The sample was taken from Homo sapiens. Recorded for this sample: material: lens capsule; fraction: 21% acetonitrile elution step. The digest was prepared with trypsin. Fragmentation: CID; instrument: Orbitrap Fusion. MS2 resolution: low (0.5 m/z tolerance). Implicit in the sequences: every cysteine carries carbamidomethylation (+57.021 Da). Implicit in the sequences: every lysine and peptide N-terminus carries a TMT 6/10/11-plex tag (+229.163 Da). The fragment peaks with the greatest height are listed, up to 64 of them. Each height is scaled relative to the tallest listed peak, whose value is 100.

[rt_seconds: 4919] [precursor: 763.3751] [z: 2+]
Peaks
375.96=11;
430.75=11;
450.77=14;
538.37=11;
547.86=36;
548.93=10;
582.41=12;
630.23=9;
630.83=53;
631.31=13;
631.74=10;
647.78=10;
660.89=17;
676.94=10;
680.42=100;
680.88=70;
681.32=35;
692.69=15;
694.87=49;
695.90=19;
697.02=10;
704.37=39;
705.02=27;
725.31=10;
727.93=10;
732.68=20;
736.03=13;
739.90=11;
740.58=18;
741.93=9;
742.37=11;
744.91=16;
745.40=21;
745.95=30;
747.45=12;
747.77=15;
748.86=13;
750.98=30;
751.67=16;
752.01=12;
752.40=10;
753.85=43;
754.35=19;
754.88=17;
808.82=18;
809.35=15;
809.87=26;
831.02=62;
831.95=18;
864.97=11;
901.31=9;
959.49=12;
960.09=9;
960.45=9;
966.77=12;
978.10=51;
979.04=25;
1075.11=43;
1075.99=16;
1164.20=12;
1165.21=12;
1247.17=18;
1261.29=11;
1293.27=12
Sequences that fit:
- GCLTGLFGEEDV: confident, 98%
Modifications: only the fixed ones | Error: +1.5 ppm | Bond coverage: 5 of 11 | Protein: Interleukin-17D (IL17D, Q8TAD2) | Position in protein: 118-129 | Precursor neutral mass: 1524.736 Da | Specificity: one end was not made by the enzyme
Ions assigned: 547.86 y5+, 548.93 y5+ isotope, 660.89 b4+, 676.94 y6-H2O+, 694.87 y6+, 695.90 y6+ isotope, 831.02 b6+, 831.95 b6+ isotope, 864.97 y8+, 960.09 b7-H2O+, 978.10 b7+, 979.04 b7+ isotope, 1164.20 b9+, 1293.27 b10+